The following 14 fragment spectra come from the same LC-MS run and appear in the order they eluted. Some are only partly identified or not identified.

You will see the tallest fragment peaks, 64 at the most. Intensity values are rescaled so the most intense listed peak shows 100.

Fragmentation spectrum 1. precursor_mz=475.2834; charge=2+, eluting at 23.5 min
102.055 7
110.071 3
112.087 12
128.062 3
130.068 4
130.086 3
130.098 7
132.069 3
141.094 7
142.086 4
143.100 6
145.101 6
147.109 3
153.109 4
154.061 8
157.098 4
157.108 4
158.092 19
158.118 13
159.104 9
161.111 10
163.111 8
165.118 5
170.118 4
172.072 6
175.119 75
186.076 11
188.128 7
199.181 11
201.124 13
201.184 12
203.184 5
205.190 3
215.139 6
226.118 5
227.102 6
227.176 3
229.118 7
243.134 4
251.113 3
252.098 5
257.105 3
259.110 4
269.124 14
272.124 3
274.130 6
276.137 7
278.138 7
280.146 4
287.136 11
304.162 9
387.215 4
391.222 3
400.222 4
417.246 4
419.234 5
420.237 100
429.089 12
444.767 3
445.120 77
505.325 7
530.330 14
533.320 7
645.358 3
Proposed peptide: none found
Measured neutral mass: 948.552 Da

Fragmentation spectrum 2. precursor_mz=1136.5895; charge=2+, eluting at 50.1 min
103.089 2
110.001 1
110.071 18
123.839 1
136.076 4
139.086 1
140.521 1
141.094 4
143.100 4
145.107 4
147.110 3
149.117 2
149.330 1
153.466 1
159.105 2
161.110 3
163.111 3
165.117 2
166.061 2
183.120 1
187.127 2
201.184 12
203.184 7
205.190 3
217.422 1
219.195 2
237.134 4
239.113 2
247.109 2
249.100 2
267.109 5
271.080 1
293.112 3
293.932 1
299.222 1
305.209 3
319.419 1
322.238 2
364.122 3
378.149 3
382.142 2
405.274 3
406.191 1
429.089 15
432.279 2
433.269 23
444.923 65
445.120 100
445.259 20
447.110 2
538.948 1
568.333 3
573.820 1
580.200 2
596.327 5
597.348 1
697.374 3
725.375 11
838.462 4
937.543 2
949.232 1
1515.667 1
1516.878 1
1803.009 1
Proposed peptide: unknown
Measured neutral mass: 2271.164 Da

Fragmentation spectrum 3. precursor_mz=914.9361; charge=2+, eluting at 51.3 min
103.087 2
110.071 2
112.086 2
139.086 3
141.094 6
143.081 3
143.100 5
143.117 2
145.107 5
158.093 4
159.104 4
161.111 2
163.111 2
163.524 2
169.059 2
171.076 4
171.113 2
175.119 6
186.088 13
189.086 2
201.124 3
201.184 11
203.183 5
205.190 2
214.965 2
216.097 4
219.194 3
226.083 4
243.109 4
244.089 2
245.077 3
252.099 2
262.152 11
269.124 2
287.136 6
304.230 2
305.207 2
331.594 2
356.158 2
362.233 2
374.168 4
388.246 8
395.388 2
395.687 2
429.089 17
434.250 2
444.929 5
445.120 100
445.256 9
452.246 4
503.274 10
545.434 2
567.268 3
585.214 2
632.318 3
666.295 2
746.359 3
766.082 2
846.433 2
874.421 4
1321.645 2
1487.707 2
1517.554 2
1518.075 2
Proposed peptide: no reliable match
Measured neutral mass: 1827.858 Da

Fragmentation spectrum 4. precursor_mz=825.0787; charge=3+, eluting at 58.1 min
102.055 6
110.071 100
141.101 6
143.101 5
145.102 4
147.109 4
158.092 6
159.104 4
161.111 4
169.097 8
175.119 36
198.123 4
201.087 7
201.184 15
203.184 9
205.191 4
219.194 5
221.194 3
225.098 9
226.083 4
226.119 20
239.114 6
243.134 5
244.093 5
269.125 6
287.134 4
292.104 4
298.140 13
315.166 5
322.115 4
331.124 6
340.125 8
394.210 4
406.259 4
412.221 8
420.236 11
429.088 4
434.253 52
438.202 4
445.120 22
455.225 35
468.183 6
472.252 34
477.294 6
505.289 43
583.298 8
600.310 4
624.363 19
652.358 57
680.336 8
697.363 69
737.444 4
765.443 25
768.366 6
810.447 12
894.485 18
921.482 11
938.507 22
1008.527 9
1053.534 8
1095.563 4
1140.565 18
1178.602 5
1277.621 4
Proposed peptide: unassigned
Measured neutral mass: 2472.214 Da

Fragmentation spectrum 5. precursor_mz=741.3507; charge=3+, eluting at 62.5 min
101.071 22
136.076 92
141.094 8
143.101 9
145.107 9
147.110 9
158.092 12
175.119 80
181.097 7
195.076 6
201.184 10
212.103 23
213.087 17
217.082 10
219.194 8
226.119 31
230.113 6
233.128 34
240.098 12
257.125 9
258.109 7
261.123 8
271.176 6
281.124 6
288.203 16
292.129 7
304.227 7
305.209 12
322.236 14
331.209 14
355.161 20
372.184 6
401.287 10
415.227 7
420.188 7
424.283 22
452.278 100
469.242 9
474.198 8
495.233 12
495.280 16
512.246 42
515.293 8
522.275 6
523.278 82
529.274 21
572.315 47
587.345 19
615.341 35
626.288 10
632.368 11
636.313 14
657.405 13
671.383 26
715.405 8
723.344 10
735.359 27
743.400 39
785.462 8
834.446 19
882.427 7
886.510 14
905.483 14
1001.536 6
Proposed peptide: no peptide assigned
Measured neutral mass: 2221.030 Da

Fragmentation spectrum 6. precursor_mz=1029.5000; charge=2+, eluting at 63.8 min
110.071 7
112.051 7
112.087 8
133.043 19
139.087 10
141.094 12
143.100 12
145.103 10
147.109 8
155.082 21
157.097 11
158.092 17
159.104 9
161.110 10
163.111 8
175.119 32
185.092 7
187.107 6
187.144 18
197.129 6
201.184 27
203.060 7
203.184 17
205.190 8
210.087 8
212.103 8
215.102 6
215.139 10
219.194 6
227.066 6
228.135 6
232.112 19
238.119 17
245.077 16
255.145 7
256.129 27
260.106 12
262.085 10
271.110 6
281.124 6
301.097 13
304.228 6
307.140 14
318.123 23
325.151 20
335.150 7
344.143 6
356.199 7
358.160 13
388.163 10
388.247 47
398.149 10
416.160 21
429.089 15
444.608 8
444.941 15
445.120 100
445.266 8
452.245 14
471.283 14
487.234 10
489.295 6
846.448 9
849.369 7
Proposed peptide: [iTRAQ8plex]-M[Oxidation]TIEDVLSPGTC[Carbamidomethyl]VC[Carbamidomethyl]R
Posterior probability: 90%
Formula: C77[13C]7H144N23[15N]O29S3; Backbone bonds with an ion: 4 of 14; Measured neutral mass: 2056.985 Da
Peak identities:
175.119 y1
335.150 y2
849.369 y7
452.245 b1
158.092 y1-17
318.123 y2-17
489.295 b2-64
846.448 b5-64
112.087 Imm-R-17
133.043 Imm-C(cam)

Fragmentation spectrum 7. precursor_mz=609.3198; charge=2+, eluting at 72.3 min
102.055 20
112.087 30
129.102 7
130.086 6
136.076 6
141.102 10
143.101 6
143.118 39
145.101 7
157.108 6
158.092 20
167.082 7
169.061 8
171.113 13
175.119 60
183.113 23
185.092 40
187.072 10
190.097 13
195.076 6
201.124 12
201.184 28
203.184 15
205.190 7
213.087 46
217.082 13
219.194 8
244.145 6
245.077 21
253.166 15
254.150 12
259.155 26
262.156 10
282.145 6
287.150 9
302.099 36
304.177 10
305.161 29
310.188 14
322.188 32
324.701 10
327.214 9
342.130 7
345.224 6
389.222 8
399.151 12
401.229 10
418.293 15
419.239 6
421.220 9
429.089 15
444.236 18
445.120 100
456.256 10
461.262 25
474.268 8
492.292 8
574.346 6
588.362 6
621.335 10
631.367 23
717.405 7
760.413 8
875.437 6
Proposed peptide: not identified
Measured neutral mass: 1216.625 Da

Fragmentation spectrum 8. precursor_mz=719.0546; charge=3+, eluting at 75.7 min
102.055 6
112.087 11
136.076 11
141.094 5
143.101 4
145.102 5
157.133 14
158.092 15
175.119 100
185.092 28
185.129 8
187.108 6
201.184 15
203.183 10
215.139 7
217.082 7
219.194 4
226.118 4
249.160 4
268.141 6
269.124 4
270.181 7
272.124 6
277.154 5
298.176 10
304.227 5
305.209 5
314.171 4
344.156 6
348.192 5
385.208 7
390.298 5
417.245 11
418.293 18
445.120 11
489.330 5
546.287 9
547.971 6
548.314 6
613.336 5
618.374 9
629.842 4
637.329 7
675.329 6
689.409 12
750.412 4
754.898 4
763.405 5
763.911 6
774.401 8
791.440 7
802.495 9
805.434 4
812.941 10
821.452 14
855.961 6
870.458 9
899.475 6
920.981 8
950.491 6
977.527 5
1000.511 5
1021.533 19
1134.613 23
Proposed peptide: [Acetyl]-AALTDVQRLQSRVEELER
Posterior probability: 98%
Formula: C90H155N29O32; Backbone bonds with an ion: 9 of 17; Measured neutral mass: 2154.142 Da
Peak identities:
175.119 y1
417.245 y3
546.287 y4
675.329 y5
774.401 y6
629.842 y10^2
821.452 y13^2
185.092 b2
298.176 b3
805.434 b14^2
158.092 y1-17
1000.511 y8-17
763.405 y12-17^2
812.941 y13-17^2
870.458 y14-17^2
920.981 y15-17^2
977.527 y16-17^2
270.181 a3
157.133 int AL-28
185.129 int AL
215.139 int LT
217.082 int TD
102.055 Imm-E
112.087 Imm-R-17
763.911 y12-17^2 M+1
Likely co-fragmented peptide: [iTRAQ8plex]-LAEALYIADR/2 at m/z 719.91, with b2 489.330, b3 618.374, y5 637.329, b4 689.409, y6 750.412, b5 802.495, y8 950.491, y9 1021.533

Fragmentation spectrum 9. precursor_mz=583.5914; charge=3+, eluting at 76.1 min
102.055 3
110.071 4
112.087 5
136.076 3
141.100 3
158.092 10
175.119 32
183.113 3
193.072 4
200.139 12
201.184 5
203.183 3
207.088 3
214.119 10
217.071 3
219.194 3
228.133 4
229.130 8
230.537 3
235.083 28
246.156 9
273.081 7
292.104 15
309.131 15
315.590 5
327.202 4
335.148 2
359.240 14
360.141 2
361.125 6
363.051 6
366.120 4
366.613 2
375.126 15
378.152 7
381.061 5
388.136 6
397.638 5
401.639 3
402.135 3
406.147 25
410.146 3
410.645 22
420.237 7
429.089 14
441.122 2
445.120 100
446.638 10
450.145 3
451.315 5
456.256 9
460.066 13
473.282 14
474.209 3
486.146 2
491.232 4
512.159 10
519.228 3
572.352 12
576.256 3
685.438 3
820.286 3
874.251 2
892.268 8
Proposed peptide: no peptide assigned
Measured neutral mass: 1747.752 Da

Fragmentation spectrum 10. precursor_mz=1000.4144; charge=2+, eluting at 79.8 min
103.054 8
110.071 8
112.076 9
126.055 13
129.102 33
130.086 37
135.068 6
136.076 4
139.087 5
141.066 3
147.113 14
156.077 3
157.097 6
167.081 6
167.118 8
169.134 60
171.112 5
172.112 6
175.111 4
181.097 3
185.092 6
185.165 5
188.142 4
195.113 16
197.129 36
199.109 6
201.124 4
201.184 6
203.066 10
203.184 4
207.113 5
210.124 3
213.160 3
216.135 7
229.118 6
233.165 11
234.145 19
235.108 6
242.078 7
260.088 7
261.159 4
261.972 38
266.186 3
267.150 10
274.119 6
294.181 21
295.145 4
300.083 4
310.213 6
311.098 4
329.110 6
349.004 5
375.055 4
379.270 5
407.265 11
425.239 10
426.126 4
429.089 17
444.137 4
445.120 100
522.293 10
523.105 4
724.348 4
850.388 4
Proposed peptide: not identified
Measured neutral mass: 1998.814 Da

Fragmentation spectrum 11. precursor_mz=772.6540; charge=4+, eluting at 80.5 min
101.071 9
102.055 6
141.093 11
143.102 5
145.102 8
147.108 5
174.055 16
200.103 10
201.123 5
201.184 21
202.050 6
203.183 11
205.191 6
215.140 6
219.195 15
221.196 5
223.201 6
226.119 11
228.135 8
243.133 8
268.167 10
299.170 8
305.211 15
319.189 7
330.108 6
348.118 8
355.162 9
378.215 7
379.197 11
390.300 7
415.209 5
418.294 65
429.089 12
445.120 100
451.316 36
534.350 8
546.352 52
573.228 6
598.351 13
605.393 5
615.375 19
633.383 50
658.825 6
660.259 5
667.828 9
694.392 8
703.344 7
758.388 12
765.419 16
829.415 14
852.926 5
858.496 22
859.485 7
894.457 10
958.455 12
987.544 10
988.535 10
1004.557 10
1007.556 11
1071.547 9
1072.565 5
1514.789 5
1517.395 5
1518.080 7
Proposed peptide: unknown
Measured neutral mass: 3086.587 Da

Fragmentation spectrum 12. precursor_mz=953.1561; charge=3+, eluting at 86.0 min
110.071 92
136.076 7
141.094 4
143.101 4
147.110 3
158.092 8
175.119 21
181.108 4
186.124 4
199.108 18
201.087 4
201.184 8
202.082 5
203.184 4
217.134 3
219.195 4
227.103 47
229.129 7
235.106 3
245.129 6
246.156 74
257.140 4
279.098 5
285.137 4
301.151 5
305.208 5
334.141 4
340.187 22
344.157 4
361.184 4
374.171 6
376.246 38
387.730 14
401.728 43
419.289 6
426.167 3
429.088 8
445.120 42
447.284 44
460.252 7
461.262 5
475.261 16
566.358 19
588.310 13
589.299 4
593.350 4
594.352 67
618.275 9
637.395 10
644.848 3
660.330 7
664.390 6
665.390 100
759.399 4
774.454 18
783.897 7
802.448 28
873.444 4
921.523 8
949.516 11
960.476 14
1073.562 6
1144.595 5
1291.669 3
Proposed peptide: [iTRAQ8plex]-AAFAHFPELYDFALSNVAEVDAR
Posterior probability: 99%
Formula: C125[13C]7H193N32[15N]O38; Backbone bonds with an ion: 20 of 22; Measured neutral mass: 2856.446 Da
Peak identities:
175.119 y1
246.156 y2
361.184 y3
460.252 y4
589.299 y5
660.330 y6
759.399 y7
873.444 y8
960.476 y9
1073.562 y10
1144.595 y11
1291.669 y12
376.246 b1
447.284 b2
594.352 b3
665.390 b4
802.448 b5
401.728 b5^2
949.516 b6
475.261 b6^2
588.310 b8^2
644.848 b9^2
783.897 b11^2
158.092 y1-17
229.129 y2-17
344.157 y3-17
419.289 a2
566.358 a3
637.395 a4
774.454 a5
921.523 a6
199.108 int PE-28
201.087 int AE
202.082 int SN
217.134 int FP-28
227.103 int PE
245.129 int FP
257.140 int HF-28
279.098 int YD
285.137 int HF
301.151 int SNV
334.141 int DFA
340.187 int PEL
374.171 int FPE
426.167 int YDF
618.275 int PELYD
110.071 Imm-H
136.076 Imm-Y
305.208 tag ion

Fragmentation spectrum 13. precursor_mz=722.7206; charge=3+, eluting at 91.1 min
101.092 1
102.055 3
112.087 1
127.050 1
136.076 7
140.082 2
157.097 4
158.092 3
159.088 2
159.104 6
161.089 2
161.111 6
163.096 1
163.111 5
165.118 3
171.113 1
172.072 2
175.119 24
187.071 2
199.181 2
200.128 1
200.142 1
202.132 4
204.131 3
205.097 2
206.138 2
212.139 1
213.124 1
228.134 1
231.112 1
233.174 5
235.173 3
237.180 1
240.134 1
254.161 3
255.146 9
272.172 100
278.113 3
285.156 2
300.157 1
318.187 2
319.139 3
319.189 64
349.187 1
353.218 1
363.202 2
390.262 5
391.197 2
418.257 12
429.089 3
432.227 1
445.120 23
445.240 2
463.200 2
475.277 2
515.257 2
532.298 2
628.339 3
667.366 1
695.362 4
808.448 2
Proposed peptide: unknown
Measured neutral mass: 2165.140 Da

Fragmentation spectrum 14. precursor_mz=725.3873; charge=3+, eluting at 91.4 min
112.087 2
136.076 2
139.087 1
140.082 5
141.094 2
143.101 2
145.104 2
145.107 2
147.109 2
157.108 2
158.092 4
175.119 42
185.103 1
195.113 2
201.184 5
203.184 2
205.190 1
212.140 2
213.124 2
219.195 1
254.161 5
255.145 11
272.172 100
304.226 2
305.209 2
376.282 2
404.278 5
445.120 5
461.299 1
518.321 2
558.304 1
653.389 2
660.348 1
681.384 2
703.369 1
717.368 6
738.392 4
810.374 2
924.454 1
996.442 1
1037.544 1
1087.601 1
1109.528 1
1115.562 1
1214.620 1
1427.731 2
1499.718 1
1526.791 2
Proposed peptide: unassigned
Measured neutral mass: 2173.140 Da

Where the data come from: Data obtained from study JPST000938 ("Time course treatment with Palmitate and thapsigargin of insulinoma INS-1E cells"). Organism(s): Rattus rattus. The sample: material: INS-1E insulinoma cells; strain: INS-1E. Enzyme: trypsin. The mass spectrometer used was LTQ Orbitrap Velos, with HCD as the fragmentation method.